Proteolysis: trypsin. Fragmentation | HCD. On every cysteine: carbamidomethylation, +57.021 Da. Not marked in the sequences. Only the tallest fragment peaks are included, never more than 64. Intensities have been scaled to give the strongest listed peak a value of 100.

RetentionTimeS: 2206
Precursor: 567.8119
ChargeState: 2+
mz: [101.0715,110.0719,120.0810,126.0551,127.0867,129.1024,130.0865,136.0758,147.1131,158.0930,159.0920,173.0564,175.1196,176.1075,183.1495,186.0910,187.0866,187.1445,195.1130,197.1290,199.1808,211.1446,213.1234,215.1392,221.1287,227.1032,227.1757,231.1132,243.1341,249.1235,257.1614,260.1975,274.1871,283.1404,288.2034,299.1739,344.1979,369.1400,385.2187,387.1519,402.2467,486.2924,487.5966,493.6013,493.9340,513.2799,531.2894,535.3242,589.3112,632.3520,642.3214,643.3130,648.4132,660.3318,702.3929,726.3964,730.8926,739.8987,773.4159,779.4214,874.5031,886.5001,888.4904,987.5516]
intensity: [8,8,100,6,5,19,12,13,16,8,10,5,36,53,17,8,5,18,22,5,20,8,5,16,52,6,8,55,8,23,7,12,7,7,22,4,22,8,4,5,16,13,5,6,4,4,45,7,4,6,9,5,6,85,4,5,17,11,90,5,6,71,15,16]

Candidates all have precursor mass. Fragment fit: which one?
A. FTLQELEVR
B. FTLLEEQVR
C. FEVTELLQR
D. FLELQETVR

The peptide is FTLLEEQVR (B). Tally of matched b and y ions: 6 for A, 9 for B, 2 for C and 3 for D.

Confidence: secure
Ions assigned: 101.0715 -> Imm-Q; 120.0810 -> Imm-F; 158.0930 -> y1-NH3+; 175.1196 -> y1+; 187.1445 -> internal TL-CO; 197.1290 -> internal TL-H2O; 199.1808 -> internal LL-CO; 215.1392 -> internal TL; 221.1287 -> a2+; 227.1757 -> internal LL; 231.1132 -> b2-H2O+; 243.1341 -> internal LE; 249.1235 -> b2+; 257.1614 -> y2-NH3+; 274.1871 -> y2+; 344.1979 -> b3-H2O+; 369.1400 -> internal EEQ-H2O; 385.2187 -> y3-NH3+; 387.1519 -> internal EEQ; 402.2467 -> y3+; 513.2799 -> y4-H2O+; 531.2894 -> y4+; 642.3214 -> y5-H2O+; 660.3318 -> y5+; 773.4159 -> y6+; 886.5001 -> y7+; 987.5516 -> y8+